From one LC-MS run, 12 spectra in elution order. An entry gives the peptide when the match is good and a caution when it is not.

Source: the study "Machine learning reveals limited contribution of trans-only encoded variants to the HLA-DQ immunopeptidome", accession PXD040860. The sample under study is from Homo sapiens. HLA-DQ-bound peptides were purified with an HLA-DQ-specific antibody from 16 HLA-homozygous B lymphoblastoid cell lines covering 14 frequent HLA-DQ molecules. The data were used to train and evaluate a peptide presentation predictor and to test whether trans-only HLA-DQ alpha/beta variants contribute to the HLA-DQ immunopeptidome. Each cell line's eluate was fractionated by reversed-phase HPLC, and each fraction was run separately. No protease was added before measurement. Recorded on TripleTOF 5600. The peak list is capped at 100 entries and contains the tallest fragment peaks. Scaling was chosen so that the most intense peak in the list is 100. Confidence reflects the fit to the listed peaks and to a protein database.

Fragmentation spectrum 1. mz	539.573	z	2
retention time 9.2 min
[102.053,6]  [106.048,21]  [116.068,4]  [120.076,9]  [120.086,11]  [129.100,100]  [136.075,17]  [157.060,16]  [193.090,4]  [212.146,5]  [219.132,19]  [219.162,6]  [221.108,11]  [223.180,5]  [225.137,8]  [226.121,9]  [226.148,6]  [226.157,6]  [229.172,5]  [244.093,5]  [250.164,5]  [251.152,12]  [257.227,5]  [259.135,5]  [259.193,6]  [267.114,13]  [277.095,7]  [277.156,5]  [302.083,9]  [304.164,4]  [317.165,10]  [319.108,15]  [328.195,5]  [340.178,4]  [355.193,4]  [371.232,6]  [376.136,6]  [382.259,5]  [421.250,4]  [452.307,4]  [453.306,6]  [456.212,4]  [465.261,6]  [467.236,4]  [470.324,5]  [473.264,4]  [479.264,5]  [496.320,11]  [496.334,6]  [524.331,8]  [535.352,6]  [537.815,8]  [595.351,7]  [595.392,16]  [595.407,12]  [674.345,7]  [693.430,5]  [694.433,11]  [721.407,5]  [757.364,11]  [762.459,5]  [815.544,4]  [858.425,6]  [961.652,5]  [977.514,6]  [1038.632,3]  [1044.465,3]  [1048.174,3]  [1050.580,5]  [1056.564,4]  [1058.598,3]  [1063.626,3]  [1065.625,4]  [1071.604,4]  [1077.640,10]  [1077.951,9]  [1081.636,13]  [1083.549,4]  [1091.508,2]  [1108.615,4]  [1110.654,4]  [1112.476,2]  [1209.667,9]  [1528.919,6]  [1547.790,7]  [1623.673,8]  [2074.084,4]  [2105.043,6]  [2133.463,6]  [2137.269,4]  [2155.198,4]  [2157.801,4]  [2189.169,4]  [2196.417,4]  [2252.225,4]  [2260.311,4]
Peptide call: unassigned

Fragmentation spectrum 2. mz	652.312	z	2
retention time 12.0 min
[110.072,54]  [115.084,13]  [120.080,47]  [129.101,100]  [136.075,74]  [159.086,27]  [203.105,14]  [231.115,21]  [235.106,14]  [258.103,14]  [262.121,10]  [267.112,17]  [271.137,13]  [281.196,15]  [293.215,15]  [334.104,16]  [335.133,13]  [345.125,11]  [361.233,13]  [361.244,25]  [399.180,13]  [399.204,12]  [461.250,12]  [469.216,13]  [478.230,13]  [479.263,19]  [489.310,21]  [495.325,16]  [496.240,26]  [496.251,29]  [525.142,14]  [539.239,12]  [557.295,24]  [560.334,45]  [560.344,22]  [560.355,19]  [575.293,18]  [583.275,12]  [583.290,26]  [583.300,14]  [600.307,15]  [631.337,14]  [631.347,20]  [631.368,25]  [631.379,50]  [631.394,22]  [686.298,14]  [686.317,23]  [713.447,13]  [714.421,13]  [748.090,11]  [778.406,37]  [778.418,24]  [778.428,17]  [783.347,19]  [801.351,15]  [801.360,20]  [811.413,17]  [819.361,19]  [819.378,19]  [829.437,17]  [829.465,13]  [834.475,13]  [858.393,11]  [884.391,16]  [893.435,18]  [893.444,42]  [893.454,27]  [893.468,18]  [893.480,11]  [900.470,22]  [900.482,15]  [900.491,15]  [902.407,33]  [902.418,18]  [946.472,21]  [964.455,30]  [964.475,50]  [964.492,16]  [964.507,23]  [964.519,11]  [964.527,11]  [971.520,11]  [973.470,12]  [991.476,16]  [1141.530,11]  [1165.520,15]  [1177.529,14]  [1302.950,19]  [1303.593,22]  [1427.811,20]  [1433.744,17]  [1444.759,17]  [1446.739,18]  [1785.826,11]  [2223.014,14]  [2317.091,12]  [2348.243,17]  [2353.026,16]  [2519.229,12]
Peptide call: unknown

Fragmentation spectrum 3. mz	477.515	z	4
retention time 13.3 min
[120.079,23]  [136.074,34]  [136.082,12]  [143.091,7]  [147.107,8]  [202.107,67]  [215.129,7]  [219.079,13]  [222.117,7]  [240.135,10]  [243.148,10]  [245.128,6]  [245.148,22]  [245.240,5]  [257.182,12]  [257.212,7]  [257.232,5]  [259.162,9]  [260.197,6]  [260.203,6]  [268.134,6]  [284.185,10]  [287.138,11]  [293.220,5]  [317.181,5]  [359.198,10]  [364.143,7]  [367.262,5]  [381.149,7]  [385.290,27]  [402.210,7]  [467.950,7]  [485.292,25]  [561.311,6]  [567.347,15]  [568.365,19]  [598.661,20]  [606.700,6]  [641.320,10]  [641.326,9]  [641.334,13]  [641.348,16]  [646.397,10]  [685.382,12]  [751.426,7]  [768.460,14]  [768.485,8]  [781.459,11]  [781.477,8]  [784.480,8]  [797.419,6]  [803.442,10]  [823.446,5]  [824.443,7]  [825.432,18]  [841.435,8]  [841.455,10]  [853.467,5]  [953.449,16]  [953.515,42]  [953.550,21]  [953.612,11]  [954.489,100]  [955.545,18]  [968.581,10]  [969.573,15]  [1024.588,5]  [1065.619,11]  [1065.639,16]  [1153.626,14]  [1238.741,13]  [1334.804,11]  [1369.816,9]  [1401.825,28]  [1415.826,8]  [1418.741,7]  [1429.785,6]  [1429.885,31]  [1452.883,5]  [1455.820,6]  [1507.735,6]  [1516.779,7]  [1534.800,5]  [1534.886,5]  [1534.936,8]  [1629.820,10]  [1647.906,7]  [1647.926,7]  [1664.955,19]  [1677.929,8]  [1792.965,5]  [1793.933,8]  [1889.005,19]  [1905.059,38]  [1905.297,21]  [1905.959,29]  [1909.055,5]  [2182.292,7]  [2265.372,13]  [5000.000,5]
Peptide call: IFRTKYEKSLYSMIK, 90%
PTMs: none; Formula: C89H143N21O23S; Order taken from the database: F2-K5, Y6-E7
Matched peaks: {"120.079": "imm F", "136.074": "imm Y", "147.107": "y1", "243.148": "b2-H2O", "260.197": "y2", "485.292": "y8++", "598.661": "y14+++", "641.334": "y5", "646.397": "b5", "823.446": "y7-H2O", "824.443": "b13++", "841.455": "y7", "969.573": "y8", "1153.626": "b9", "1429.785": "b11", "1516.779": "b12", "1629.820": "b13-H2O", "1647.906": "b13", "1793.933": "y14"}

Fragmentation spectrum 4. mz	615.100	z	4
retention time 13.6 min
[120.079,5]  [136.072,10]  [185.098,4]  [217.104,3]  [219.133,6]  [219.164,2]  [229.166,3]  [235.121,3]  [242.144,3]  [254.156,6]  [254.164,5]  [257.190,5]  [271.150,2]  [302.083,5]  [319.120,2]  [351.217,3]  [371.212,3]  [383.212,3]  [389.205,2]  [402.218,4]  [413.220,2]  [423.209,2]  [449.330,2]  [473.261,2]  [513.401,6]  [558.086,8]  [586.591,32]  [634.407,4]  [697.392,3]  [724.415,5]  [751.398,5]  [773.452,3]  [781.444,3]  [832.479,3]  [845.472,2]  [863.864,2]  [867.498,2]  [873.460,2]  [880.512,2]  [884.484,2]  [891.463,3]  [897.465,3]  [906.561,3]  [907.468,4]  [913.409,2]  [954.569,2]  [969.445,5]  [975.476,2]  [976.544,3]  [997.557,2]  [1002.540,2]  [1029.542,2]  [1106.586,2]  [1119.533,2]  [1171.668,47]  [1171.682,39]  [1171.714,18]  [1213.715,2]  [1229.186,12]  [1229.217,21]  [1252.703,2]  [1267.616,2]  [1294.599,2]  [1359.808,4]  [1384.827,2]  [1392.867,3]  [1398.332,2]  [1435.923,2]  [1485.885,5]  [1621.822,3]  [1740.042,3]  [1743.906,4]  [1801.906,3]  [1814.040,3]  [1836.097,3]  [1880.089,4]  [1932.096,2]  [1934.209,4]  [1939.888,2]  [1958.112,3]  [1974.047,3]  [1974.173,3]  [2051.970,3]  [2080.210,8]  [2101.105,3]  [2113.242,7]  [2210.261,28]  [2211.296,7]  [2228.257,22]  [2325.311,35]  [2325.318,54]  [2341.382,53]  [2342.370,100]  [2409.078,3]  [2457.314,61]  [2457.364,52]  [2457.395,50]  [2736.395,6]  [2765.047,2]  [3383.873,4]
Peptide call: no reliable match

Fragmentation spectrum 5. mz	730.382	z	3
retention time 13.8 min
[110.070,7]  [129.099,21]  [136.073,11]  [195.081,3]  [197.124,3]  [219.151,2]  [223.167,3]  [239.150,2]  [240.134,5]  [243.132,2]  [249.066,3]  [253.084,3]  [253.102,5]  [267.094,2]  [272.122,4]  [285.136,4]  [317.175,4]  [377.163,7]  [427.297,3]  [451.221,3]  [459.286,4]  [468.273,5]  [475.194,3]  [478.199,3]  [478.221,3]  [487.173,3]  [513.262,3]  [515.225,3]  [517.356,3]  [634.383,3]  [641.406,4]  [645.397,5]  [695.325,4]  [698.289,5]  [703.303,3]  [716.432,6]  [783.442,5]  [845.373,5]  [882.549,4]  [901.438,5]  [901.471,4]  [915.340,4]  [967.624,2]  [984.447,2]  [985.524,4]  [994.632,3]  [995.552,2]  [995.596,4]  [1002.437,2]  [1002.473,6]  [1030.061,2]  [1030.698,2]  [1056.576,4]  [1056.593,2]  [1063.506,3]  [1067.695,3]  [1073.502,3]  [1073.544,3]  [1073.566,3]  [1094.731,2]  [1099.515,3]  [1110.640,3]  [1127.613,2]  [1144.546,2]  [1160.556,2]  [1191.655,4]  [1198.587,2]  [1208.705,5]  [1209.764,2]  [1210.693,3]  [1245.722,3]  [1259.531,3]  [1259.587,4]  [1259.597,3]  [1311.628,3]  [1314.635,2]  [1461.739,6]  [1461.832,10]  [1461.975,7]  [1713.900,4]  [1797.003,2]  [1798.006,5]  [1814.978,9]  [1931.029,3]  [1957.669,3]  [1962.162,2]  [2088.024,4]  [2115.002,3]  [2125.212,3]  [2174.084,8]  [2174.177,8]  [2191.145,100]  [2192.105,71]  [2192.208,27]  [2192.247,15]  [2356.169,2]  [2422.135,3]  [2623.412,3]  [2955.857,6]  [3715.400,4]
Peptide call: AQLPPRDPKSTPTPTYYGSL, 70%
Matched peaks: {"136.073": "imm Y", "645.397": "b6-H2O", "703.303": "y6", "901.438": "y8", "985.524": "b9-H2O", "995.552": "y18++", "1073.566": "b10-NH3", "1099.515": "y10", "1191.655": "b11", "1314.635": "y12"}

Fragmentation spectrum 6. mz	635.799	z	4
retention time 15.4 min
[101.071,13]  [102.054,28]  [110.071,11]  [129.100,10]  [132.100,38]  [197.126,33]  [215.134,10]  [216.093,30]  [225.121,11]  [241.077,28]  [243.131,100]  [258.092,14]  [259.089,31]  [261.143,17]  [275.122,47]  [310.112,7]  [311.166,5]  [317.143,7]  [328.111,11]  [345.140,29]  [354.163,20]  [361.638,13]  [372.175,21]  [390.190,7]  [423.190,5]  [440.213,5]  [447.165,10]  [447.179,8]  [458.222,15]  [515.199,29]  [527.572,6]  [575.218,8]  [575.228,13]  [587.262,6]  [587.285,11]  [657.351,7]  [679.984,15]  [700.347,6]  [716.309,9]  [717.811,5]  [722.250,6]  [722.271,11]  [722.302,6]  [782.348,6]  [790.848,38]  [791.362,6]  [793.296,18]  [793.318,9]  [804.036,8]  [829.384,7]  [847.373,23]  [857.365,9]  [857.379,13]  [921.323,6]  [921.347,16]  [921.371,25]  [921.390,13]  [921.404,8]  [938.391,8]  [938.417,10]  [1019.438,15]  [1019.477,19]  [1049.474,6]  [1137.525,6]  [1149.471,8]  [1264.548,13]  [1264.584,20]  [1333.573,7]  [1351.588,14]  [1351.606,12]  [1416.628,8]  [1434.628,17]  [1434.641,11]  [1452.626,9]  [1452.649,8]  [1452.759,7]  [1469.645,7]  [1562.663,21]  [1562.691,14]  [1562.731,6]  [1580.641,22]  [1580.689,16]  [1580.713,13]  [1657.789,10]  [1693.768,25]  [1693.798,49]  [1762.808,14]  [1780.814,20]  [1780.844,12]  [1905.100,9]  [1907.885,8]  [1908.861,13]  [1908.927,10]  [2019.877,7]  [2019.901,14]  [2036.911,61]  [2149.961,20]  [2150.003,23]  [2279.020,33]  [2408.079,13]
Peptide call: HHGDQM[Oxidation]AQKSQSTQISQELEEL, 99%
PTMs: oxidation on M6; Formula: C103H166N32O41S; Order taken from the database: G3-D4, S10-Q11
Matched peaks: {"101.071": "imm Q", "102.054": "imm E", "110.071": "imm H", "132.100": "y1", "243.131": "y2-H2O", "259.089": "int EE", "261.143": "y2", "275.122": "b2", "310.112": "int HGD", "317.143": "int QST", "345.140": "int SQE", "361.638": "b6++", "372.175": "y3-H2O", "390.190": "y3", "447.179": "b4", "458.222": "int ISQE", "527.572": "b14+++", "575.228": "b5", "679.984": "b18+++", "717.811": "b13-H2O++", "722.271": "b6", "782.348": "b14-NH3++", "790.848": "b14++", "791.362": "b14++ isotope", "793.296": "b7", "829.384": "y7-H2O", "847.373": "y7", "857.365": "b8-CH4SO", "921.371": "b8", "1019.438": "b18++", "1049.474": "b9", "1264.548": "b11", "1333.573": "b12-H2O", "1351.588": "b12", "1434.628": "b13-H2O", "1452.626": "b13", "1562.663": "b14-H2O", "1580.689": "b14", "1693.768": "b15", "1762.808": "b16-H2O", "1780.814": "b16", "1908.861": "b17", "2019.901": "b18-H2O"}

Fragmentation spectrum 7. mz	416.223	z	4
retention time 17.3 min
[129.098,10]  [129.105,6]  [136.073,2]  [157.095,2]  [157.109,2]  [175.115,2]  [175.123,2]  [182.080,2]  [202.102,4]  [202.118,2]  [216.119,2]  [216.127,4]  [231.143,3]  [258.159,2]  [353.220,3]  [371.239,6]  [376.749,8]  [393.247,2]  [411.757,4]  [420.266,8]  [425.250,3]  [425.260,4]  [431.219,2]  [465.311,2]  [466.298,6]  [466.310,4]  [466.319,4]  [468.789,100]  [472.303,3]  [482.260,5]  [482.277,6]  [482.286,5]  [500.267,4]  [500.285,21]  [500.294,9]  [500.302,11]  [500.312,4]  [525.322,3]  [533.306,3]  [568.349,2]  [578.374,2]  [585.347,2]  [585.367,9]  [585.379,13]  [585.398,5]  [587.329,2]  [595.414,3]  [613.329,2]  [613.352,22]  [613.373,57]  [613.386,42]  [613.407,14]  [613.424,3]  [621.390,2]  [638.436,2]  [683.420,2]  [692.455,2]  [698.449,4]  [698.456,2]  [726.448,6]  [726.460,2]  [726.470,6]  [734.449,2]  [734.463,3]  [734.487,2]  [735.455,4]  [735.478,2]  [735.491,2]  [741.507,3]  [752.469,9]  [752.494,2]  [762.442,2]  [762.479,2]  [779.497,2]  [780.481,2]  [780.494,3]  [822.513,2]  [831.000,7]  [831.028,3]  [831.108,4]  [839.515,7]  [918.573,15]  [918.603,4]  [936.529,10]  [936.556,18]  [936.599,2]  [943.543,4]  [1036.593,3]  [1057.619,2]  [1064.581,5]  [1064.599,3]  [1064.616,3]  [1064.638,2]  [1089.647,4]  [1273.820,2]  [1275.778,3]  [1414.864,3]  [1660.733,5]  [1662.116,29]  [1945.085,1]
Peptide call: KELELLLMSTENEL, 85%
PTMs: none; Formula: C72H124N16O26S; Order taken from the database: K1-L3, M8-S9, T10-L14
Matched peaks: {"353.220": "b3-H2O", "371.239": "b3", "411.757": "b7-NH3++", "420.266": "b7++", "482.260": "b4-H2O", "500.267": "b4", "585.367": "a5", "613.352": "b5", "698.449": "a6", "726.448": "b6", "822.513": "b7-NH3", "839.515": "b7", "1057.619": "b9"}

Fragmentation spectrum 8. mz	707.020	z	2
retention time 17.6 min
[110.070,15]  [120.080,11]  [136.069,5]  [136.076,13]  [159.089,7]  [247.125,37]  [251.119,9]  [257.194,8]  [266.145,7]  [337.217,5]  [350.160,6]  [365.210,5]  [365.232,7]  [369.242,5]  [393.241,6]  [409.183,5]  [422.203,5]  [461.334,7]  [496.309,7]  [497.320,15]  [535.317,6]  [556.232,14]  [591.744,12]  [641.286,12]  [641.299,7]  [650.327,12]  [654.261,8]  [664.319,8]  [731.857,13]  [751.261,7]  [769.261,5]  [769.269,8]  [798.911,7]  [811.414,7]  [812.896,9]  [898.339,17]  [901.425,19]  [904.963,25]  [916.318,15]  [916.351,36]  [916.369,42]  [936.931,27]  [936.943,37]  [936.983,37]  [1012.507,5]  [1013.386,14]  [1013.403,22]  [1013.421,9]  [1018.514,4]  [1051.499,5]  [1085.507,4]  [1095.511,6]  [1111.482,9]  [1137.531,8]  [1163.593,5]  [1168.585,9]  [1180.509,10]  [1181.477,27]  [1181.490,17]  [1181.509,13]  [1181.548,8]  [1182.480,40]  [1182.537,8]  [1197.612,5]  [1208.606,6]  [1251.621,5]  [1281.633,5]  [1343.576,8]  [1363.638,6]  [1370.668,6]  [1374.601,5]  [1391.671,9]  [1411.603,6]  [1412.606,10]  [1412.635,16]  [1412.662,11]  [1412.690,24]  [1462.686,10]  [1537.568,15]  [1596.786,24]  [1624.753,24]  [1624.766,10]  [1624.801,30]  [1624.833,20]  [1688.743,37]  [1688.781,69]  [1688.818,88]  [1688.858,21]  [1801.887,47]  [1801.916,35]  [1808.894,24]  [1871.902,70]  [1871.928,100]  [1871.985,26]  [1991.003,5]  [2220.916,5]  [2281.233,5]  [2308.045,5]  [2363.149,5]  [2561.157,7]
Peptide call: unidentified

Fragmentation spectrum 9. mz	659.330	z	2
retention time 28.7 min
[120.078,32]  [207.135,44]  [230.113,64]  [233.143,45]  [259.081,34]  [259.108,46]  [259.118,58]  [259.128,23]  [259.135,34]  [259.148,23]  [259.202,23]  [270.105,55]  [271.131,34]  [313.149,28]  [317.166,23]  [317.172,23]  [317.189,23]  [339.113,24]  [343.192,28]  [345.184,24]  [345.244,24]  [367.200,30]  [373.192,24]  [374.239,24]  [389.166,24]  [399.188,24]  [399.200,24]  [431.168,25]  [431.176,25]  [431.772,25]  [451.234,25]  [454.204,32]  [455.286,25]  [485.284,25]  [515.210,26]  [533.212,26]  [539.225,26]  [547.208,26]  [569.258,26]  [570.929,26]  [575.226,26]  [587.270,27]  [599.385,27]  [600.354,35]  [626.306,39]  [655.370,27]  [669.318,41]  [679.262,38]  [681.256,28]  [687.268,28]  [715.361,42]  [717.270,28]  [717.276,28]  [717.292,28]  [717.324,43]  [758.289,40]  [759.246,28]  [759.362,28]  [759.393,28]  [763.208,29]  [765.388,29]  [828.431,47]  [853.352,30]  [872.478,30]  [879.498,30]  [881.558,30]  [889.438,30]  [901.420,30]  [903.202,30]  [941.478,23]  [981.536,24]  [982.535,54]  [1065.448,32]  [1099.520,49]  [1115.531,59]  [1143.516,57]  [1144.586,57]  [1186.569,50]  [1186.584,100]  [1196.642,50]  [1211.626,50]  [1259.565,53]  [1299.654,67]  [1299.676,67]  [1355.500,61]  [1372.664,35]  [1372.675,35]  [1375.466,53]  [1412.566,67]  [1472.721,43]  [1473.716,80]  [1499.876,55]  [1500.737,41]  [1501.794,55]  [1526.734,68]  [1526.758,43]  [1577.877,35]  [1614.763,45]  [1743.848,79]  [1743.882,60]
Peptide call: none found

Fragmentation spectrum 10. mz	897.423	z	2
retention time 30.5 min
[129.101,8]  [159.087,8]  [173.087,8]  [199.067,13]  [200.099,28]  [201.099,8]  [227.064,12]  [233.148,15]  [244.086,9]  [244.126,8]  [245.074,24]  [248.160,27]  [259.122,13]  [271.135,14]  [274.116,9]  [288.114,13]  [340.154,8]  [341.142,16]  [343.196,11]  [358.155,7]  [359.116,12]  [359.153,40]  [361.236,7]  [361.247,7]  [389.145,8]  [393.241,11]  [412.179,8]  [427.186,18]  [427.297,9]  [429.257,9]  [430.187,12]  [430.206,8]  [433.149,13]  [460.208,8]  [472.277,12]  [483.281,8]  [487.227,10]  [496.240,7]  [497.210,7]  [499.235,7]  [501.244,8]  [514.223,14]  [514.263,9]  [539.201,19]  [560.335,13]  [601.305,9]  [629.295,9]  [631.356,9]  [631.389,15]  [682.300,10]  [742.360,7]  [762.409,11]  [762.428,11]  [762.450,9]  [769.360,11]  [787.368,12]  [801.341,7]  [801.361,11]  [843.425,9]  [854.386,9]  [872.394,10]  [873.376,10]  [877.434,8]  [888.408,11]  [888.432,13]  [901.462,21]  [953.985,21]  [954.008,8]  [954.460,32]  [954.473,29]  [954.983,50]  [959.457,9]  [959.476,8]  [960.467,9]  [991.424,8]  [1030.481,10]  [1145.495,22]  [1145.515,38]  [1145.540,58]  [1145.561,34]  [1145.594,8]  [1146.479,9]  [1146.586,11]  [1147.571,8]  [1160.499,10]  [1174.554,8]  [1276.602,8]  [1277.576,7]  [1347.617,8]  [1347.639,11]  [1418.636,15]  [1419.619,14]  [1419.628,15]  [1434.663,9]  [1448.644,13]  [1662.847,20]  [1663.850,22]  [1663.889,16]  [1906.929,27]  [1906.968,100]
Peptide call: EDTSIATSTPSEGSTPLT, 80%
Matched peaks: {"227.064": "b2-H2O", "233.148": "y2", "245.074": "b2", "433.149": "b4", "787.368": "b8-H2O", "888.408": "prec-H2O++", "888.432": "y9", "1276.602": "b13", "1448.644": "y15"}

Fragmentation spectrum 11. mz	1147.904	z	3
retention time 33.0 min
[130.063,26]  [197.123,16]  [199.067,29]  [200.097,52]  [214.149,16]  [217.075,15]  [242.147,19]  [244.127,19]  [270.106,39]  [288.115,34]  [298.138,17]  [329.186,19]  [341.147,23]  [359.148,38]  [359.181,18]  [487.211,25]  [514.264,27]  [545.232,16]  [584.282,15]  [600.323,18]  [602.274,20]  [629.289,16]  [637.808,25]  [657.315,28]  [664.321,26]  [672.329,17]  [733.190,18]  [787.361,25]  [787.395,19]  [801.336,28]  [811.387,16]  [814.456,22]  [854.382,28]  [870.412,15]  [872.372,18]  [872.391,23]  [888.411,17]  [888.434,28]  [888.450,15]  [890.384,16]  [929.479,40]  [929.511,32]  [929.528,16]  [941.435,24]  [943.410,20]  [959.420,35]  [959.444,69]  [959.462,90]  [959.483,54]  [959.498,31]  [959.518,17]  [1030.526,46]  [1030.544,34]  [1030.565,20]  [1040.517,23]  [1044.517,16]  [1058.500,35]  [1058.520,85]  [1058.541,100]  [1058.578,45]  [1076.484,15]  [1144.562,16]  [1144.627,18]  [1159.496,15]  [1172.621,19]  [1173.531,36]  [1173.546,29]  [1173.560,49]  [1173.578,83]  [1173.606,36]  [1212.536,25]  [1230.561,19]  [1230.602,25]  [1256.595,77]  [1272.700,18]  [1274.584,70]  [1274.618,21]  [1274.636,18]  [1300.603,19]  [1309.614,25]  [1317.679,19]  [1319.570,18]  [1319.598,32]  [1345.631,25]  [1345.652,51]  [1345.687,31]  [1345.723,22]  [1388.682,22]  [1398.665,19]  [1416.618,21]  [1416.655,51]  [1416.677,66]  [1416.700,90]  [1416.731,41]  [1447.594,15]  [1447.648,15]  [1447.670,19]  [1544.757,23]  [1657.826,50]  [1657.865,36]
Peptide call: unknown

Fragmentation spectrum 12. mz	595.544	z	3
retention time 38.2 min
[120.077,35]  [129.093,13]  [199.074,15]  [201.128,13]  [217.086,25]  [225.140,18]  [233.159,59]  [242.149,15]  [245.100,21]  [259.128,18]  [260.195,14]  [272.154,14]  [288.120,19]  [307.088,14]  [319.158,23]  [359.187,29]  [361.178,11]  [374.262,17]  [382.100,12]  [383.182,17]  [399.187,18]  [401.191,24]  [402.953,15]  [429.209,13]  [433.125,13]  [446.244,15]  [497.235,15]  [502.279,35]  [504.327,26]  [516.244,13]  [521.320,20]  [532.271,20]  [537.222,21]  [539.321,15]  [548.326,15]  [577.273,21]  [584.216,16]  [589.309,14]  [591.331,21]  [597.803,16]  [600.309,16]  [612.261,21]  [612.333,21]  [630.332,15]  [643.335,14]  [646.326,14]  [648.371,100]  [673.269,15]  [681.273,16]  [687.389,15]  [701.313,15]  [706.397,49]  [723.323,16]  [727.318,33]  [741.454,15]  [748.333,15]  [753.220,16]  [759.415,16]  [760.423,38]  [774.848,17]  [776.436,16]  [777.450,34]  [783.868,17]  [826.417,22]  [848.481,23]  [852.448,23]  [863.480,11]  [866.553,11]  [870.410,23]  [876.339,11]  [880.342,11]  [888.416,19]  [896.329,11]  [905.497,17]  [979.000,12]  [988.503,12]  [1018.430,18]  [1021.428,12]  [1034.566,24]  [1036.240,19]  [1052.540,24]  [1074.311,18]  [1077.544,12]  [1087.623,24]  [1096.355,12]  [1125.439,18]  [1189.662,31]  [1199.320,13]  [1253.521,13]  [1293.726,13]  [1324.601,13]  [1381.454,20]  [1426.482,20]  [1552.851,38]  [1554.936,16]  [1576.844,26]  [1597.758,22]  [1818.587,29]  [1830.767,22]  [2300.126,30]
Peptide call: no reliable match